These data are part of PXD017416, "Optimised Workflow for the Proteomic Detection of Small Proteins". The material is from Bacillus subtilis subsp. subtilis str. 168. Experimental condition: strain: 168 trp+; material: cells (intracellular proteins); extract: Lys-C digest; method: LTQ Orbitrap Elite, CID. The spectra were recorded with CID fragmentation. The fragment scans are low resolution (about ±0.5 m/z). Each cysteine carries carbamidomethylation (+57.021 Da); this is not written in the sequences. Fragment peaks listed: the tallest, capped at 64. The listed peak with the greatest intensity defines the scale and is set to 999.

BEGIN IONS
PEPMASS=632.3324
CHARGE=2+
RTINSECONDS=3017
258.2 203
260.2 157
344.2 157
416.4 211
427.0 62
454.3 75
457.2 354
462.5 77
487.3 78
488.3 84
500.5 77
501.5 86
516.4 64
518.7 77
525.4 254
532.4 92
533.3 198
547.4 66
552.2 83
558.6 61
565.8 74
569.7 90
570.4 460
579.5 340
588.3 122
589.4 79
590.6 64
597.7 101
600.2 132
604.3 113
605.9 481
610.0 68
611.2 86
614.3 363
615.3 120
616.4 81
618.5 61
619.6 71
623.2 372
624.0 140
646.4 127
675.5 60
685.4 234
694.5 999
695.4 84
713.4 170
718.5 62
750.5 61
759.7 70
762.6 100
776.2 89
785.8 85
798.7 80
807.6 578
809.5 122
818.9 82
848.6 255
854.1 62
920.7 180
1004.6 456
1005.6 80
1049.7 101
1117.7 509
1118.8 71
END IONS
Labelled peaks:
y2 260.2
y3 416.4
y4 579.5
y5 694.5
y6 807.6
y7 920.7
y8 1049.7
y8 2+ 525.4
b3 344.2
b4 457.2
b5 570.4
b6 685.4
b7 848.6
b8 1004.6
b9 1117.7
y8-H2O 2+ 516.4
precursor-H2O 2+ 623.2
y5 M+1 695.4
b8 M+1 1005.6
b9 M+1 1118.8
Match: DVELLDYRIQ (0.99)
Molecular formula: C56H90N14O19
Precursor mass error: -0.3 ppm
Share of listed intensity explained: 56%
Protein: 2-isopropylmalate synthase (leuA, P94565)
Location: 444-453
Taxon: Bacillus subtilis
Precursor neutral mass: 1262.650 Da